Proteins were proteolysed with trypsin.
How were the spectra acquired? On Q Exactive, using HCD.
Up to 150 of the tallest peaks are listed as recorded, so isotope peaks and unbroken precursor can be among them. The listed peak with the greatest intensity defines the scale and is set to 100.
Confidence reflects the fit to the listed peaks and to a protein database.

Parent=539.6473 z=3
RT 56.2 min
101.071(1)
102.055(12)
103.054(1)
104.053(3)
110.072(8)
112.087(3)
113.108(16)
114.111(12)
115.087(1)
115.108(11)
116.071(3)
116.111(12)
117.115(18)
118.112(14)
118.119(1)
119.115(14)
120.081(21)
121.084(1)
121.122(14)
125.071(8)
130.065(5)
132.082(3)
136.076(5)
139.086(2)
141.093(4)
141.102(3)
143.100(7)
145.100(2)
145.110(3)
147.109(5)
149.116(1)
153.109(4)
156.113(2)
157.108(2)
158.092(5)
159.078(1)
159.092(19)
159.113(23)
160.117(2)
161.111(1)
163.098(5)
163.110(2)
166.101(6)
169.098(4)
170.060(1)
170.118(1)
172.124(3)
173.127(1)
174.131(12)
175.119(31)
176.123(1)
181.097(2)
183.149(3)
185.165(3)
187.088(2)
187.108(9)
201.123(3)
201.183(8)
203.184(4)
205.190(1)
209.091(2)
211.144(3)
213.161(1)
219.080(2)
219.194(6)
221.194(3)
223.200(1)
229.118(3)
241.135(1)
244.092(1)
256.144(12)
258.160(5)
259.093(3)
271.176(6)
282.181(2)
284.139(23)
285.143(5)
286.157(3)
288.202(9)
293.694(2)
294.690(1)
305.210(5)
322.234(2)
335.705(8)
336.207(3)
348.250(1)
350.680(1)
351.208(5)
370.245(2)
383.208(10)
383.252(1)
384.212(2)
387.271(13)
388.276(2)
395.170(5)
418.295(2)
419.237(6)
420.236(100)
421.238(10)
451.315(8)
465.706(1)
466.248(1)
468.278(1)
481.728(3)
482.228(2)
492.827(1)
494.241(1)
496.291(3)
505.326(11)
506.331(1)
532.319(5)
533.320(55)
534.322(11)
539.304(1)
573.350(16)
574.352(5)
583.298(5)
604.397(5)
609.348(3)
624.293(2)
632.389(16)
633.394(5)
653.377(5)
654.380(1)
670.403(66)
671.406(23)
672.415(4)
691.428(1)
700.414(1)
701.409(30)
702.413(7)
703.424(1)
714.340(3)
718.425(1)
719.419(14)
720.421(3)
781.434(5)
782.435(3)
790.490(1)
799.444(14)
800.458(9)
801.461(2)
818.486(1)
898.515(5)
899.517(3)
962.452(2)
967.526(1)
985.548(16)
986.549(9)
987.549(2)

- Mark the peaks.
  m/z 175.119: y1+ +R
m/z 288.202: y2+ +L
m/z 387.271: y3+ +V
m/z 573.350: y4+ +W
m/z 670.403: y5+ +P
m/z 335.705: y5++
m/z 799.444: y6+ +E
m/z 898.515: y7+ +V
m/z 985.548: y8+ +S
m/z 533.320: b2+ +(itraq8)-EV
m/z 632.389: b3+ +V
m/z 719.419: b4+ +S
m/z 818.486: b5+ +V
m/z 157.108: y1-H2O+
m/z 158.092: y1-NH3+
m/z 271.176: y2-NH3+
m/z 370.245: y3-NH3+
m/z 653.377: y5-NH3+
m/z 781.434: y6-H2O+
m/z 967.526: y8-H2O+
m/z 701.409: b4-H2O+
m/z 505.326: a2+
m/z 604.397: a3+
m/z 691.428: a4+
m/z 159.113: internal-VS-CO
m/z 169.098: internal-VS-H2O
m/z 185.165: internal-VL-CO
m/z 187.108: internal-VS
m/z 201.123: internal-VE-CO
m/z 213.161: internal-VL
m/z 229.118: internal-VE
m/z 256.144: internal-PW-CO
m/z 258.160: internal-WV-CO
m/z 284.139: internal-PW
m/z 286.157: internal-WV
m/z 383.208: internal-PWV
m/z 496.291: internal-PWVL
m/z 102.055: imm. E
m/z 112.087: imm. R-NH3
m/z 159.092: imm. W
m/z 305.210: intact tag
m/z 113.108: tag reporter
m/z 114.111: tag reporter
m/z 115.108: tag reporter
m/z 116.111: tag reporter
m/z 117.115: tag reporter
m/z 118.112: tag reporter
m/z 118.119: tag reporter
m/z 119.115: tag reporter
m/z 121.122: tag reporter
m/z 160.117: internal-VS-CO M+1
m/z 176.123: y1+ M+1
m/z 285.143: internal-PW M+1
m/z 336.207: y5++ M+1
m/z 384.212: internal-PWV M+1
m/z 388.276: y3+ M+1
m/z 506.331: a2+ M+1
m/z 534.322: b2+ M+1
m/z 574.352: y4+ M+1
m/z 633.394: b3+ M+1
m/z 654.380: y5-NH3+ M+1
m/z 671.406: y5+ M+1
m/z 672.415: y5+ M+2
m/z 702.413: b4-H2O+ M+1
m/z 720.421: b4+ M+1
m/z 782.435: y6-H2O+ M+1
m/z 899.517: y7+ M+1
m/z 986.549: y8+ M+1
m/z 987.549: y8+ M+2

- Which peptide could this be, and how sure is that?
  (itraq8)-EVVSVEPWVLR (prob. 99%)

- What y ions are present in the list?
  y1, y2, y3, y4, y5, y6, y7 and y8.

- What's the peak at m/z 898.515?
  m/z 898.515: y7+, the last 7 residues (VEPWVLR), charge 1+.

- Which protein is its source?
  fumarate hydratase (PCOR1329_LOCUS11092, A0ABN9QGJ5, Prorocentrum cordatum), residues 76 to 86.

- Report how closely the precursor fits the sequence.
  Compared with the calculated m/z (539.6486), the error amounts to -2.5 ppm.